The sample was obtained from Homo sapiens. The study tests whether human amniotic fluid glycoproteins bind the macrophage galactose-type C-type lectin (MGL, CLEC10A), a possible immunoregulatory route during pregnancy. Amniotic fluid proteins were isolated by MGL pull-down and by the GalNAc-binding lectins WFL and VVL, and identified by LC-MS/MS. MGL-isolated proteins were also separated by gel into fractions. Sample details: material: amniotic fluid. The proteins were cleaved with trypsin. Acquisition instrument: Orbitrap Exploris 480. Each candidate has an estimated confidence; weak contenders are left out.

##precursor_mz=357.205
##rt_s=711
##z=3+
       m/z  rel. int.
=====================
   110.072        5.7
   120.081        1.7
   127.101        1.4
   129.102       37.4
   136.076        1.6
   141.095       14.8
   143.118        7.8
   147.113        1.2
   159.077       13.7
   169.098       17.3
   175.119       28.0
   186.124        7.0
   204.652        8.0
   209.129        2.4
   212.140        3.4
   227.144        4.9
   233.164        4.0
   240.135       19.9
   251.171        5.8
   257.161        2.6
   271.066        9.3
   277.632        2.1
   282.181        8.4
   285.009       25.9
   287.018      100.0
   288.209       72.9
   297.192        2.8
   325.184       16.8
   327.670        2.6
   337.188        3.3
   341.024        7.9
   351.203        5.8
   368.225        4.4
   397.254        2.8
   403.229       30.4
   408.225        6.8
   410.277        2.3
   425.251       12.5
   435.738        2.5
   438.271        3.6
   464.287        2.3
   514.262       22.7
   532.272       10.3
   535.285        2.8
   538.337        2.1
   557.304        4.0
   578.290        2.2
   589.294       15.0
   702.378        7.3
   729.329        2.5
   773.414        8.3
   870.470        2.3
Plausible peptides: {"AKPALE(+57.02)DLR": "possible, 45%"}
Precursor neutral mass: 1068.593 Da
What each peak is: [(175.119, "y1"), (282.181, "internal PAL"), (297.192, "b3"), (325.184, "b6-18(2+)"), (351.203, "precursor-18(3+)"), (368.225, "b4"), (403.229, "y3"), (410.277, "internal KPAL"), (435.738, "y7(2+)"), (464.287, "b5-17"), (589.294, "y4"), (702.378, "y5"), (773.414, "y6"), (870.470, "y7")]